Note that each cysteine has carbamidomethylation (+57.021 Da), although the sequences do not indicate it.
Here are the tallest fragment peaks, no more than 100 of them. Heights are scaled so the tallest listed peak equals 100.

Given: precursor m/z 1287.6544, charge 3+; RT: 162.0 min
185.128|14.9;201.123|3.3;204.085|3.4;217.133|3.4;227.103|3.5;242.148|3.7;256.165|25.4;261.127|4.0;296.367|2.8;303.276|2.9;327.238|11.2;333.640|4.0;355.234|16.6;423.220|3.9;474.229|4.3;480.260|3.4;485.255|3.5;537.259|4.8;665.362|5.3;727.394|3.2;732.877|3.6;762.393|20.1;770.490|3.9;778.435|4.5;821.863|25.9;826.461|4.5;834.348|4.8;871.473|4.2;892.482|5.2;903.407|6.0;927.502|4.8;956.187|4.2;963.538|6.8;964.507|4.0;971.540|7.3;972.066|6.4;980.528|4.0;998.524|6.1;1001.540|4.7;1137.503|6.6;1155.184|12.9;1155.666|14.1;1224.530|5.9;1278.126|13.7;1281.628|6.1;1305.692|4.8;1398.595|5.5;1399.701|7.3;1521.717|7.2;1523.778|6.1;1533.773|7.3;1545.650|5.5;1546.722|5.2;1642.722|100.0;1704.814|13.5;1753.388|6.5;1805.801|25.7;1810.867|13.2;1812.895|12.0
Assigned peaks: y3 at 423.22, y4 at 537.26, y9 at 1137.50, y10 at 1224.53, y12 at 1398.60, y13 at 1545.65, y14 at 1642.72, y14++ at 821.86, y15 at 1805.80, y15++ at 903.41, y31++ at 1753.39, b2 at 185.13, b3 at 256.17, b4 at 355.23, b19++ at 971.54, b7-NH3 at 665.36, b8-NH3 at 778.44, b9-NH3 at 892.48, b18-NH3++ at 927.50, a4 at 327.24, prec-NH3+++ at 1281.63, int. AAV at 242.15
Possible peptides:
* LAAVVNNLNTGQVLHVVQALYPFSSSNDEELNFEK selected as M+1 (60%)
* LAAVVNNLNTGQVLHVVQ(deam)ALYPFSSSNDEELNFEK (10%)
* LAAVVNNLN(deam)TGQVLHVVQALYPFSSSNDEELNFEK (10%)
* LAAVVNNLNTGQ(deam)VLHVVQALYPFSSSNDEELNFEK (10%)
Taxon: Homo sapiens
Neutral mass: 3859.941 Da (M+1 peak)

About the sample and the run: In terms of species, the sample is from Homo sapiens. Sample conditions: run type: fraction series; material: cell lysate tryptic digest; method: 2D SCX-RP UHPLC-MS/MS, long gradients; fraction: SCX 100 mM salt step. The protease here was trypsin. Fragmentation was done with HCD.